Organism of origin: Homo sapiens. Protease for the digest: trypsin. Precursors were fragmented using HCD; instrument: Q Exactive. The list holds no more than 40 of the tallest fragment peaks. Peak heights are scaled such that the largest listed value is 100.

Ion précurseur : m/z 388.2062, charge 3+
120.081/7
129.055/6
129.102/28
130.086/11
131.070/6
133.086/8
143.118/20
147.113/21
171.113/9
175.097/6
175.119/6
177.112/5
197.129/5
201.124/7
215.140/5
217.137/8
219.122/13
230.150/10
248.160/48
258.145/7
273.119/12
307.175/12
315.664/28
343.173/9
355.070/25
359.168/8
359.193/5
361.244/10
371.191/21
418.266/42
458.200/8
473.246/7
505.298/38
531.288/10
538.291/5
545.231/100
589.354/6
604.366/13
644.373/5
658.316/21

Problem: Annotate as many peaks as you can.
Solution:
147.11 y1
248.16 y2
361.24 y3
418.27 y4
505.30 y5
538.29 y10(2+)
359.17 b3
545.23 b5
273.12 b5(2+)
658.32 b6
129.10 y1-H2O
130.09 y1-NH3
230.15 y2-H2O
201.12 y4-NH3(2+)
143.12 int GI-CO
171.11 int GI
197.13 int IT-H2O
215.14 int IT
258.15 int LSG
343.17 int DRA
359.19 int SGIT
458.20 int DRAD

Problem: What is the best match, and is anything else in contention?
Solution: SDRADLSGITK (near certain, 99%)

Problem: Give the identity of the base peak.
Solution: m/z: 545.231 | Ion: b5 | Description: the first 5 residues (SDRAD), charge 1+